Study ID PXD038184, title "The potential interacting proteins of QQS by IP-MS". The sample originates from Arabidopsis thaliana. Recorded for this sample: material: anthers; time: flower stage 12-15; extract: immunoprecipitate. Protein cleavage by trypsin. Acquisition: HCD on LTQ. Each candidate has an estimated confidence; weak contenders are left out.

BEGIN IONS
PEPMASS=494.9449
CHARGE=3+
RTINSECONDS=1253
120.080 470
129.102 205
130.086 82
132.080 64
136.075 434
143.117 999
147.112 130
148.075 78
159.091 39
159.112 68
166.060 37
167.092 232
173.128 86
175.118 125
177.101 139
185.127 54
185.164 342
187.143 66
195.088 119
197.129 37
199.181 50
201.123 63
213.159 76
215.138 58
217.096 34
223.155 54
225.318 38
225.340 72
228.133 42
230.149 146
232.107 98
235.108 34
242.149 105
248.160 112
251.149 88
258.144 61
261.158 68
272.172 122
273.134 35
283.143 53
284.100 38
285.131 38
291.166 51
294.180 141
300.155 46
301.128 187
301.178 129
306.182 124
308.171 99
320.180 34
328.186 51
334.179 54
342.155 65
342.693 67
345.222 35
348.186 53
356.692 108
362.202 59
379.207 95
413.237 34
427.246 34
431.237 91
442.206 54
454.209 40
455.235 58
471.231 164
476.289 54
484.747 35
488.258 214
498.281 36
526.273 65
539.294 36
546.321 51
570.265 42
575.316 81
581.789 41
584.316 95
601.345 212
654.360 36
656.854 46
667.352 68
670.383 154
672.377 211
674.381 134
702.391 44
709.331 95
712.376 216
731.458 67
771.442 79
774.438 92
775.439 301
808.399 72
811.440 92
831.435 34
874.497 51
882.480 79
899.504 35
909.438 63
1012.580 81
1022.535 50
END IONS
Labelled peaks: 120.080 imm(F), 129.102 y1-18, 130.086 y1-17, 136.075 imm(Y), 143.117 a1, 147.112 y1, 167.092 internal GH-28, 185.127 internal AL, 195.088 internal GH, 223.155 internal HL-28, 228.133 internal QV, 242.149 internal LQ, 251.149 internal HL, 273.134 internal YH-28, 285.131 internal HF, 294.180 y2, 301.128 internal YH, 301.178 y5^2, 306.182 a2, 308.171 internal LGH, 328.186 y6-17^2, 334.179 b2, 342.155 internal GHF, 356.692 b5^2, 379.207 internal HLQ, 431.237 y3, 455.235 internal LGHF, 471.231 b3, 488.258 y4, 498.281 b8^2, 575.316 y10^2, 584.316 b4, 601.345 y5, 656.854 y11^2, 672.377 y6, 712.376 b5, 771.442 y7, 811.440 b6, 882.480 b7, 899.504 y8, 1012.580 y9
Top hit: [Carbamidomethyl]-LYHLQVALGHFK (80%); or something else (20%)